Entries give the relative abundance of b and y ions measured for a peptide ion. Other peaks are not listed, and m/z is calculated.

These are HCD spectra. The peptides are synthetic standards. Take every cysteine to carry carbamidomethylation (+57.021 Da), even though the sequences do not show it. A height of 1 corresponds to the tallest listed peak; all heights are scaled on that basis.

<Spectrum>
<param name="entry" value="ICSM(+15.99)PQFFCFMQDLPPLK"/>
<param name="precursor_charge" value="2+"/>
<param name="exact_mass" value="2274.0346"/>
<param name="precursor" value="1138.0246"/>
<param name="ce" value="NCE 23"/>
<moz>147.113 274.122 357.250 361.154 454.302 508.189 567.386 682.413 733.301 810.472 880.369 884.433 941.512 957.951 1001.467 1027.438 1081.483 1088.581 1248.612 1395.680 1542.748 1708.663 1767.860 1821.747</moz>
<h>0.02 0.08 0.07 0.08 1.00 0.61 0.22 0.04 0.07 0.07 0.17 0.37 0.06 0.11 0.24 0.12 0.08 0.08 0.19 0.17 0.07 0.03 0.19 0.12</h>
<annotation>"y1" "b2" "y3" "b3" "y4" "b4" "y5" "y6" "b6" "y7" "b7" "y14^2" "y8" "y15^2" "y16^2" "b8" "y17^2" "y9" "y10" "y11" "y12" "b13" "y14" "b14"</annotation>
</Spectrum>

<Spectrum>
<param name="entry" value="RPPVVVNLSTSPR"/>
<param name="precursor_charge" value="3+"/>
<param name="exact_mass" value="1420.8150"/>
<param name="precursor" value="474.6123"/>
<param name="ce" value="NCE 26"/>
<moz>175.119 272.172 275.179 324.713 359.204 381.735 438.277 450.282 460.251 547.283 549.351 575.833 633.364 648.419 660.367 762.462 774.410 875.546</moz>
<h>0.10 0.07 0.02 0.04 0.13 0.14 0.13 0.31 0.54 1.00 0.76 0.03 0.03 0.28 0.21 0.58 0.33 0.04</h>
<annotation>"y1" "y2" "b5^2" "b6^2" "y3" "b7^2" "b8^2" "b4" "y4" "y5" "b5" "b11^2" "y12^2" "b6" "y6" "b7" "y7" "b8"</annotation>
</Spectrum>

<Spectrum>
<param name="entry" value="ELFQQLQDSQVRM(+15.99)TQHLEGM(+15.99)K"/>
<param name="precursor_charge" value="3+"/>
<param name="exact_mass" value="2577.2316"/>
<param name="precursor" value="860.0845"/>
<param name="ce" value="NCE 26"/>
<moz>147.113 243.134 351.170 390.202 480.212 518.261 593.296 631.803 646.320 730.355 745.366 759.404 788.882 846.396 860.920 910.425 966.967 1030.996 1095.026 1168.560</moz>
<h>0.11 0.48 0.13 0.10 0.12 0.10 0.08 0.12 0.14 0.12 0.08 0.07 0.40 0.40 0.69 0.69 1.00 0.73 0.39 0.33</h>
<annotation>"y1" "b2" "y3" "b3" "y4" "b4" "y5" "y10^2" "b5" "y6" "y12^2" "b6" "y13^2" "y14^2" "b14^2" "y15^2" "y16^2" "y17^2" "y18^2" "y19^2"</annotation>
</Spectrum>

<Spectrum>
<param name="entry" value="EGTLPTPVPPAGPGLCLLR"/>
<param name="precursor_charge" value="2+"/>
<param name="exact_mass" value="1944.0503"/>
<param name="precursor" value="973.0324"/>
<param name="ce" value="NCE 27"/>
<moz>175.119 288.119 288.203 401.203 498.256 561.318 575.824 599.304 673.884 724.408 772.935 795.425 828.476 829.477 885.497 956.535 1053.587 1117.589 1150.640 1249.708 1346.761 1447.809 1544.862</moz>
<h>0.03 0.15 0.01 0.05 0.02 0.02 0.52 0.06 0.09 0.01 0.28 0.11 0.03 0.05 0.05 0.01 0.06 0.01 1.00 0.02 0.34 0.04 0.26</h>
<annotation>"y1" "b3" "y2" "b4" "b5" "y4" "y11^2" "b6" "y13^2" "y14^2" "y15^2" "b8" "y7" "y16^2" "y8" "y9" "y10" "b12" "y11" "y12" "y13" "y14" "y15"</annotation>
</Spectrum>

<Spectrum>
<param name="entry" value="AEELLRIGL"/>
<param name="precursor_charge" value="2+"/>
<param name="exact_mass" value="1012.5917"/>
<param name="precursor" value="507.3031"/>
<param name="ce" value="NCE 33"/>
<moz>132.102 189.123 201.087 286.200 302.207 330.130 342.742 356.703 443.214 458.309 556.298 571.393 684.477 712.399 813.519 825.483 882.504 942.562</moz>
<h>0.07 0.09 0.61 0.01 0.03 0.20 0.01 0.02 0.03 0.31 0.01 0.57 0.52 0.11 1.00 0.03 0.03 0.05</h>
<annotation>"y1" "y2" "b2" "y5^2" "y3" "b3" "y6^2" "b6^2" "b4" "y4" "b5" "y5" "y6" "b6" "y7" "b7" "b8" "y8"</annotation>
</Spectrum>

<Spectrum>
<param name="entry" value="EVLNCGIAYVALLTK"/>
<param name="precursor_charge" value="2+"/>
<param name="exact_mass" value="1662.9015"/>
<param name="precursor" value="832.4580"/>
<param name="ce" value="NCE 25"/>
<moz>147.113 229.118 248.160 342.202 361.245 456.245 474.329 545.366 604.839 616.276 644.434 661.860 673.297 718.403 786.381 807.497 857.419 878.535 991.619 1020.482 1048.640 1119.550 1190.587 1208.671 1303.672 1322.714 1435.798</moz>
<h>0.09 0.39 0.30 0.12 0.34 0.11 0.17 0.31 0.09 0.16 0.21 0.27 0.03 0.41 0.13 0.40 0.07 1.00 0.17 0.03 0.69 0.09 0.03 0.45 0.04 0.42 0.10</h>
<annotation>"y1" "b2" "y2" "b3" "y3" "b4" "y4" "y5" "y11^2" "b5" "y6" "y12^2" "b6" "y13^2" "b7" "y7" "b8" "y8" "y9" "b9" "y10" "b10" "b11" "y11" "b12" "y12" "y13"</annotation>
</Spectrum>

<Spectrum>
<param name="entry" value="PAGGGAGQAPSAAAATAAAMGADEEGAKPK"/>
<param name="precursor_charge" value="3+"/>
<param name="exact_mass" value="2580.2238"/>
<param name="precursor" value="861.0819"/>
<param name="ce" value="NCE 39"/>
<moz>147.113 169.097 226.119 244.166 283.140 340.162 372.261 411.199 437.219 443.298 468.220 472.738 500.319 501.249 566.769 596.279 629.362 637.806 667.316 758.404 764.369 851.401 873.431 922.438 944.468 993.475 993.483 1001.490 1064.512 1132.530 1135.549 1203.567 1236.597 1274.604 1345.642 1446.689 1517.726 1588.764</moz>
<h>0.10 0.25 0.69 0.68 0.17 0.16 0.39 0.31 0.03 0.07 0.10 0.01 0.34 0.04 0.02 0.54 0.11 0.01 1.00 0.13 0.03 0.14 0.09 0.31 0.06 0.33 0.33 0.28 0.13 0.17 0.05 0.14 0.01 0.13 0.07 0.06 0.03 0.02</h>
<annotation>"y1" "b2" "b3" "y2" "b4" "b5" "y3" "b6" "y8^2" "y4" "b7" "y9^2" "y5" "y10^2" "y11^2" "b8" "y6" "y13^2" "b9" "y7" "b10" "b11" "y8" "b12" "y9" "b13" "y22^2" "y10" "b14" "y11" "b15" "y12" "b16" "y13" "y14" "y15" "y16" "y17"</annotation>
</Spectrum>

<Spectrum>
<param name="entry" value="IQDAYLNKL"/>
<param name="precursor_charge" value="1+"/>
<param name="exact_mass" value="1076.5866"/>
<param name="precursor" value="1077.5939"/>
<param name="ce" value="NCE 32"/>
<moz>242.150 260.197 357.177 374.240 428.214 487.324 591.277 650.387 704.361 721.424 818.404 836.451 946.499 964.510</moz>
<h>0.50 0.32 0.85 0.61 1.00 0.50 0.80 0.36 0.27 0.25 0.13 0.23 0.11 0.17</h>
<annotation>"b2" "y2" "b3" "y3" "b4" "y4" "b5" "y5" "b6" "y6" "b7" "y7" "b8" "y8"</annotation>
</Spectrum>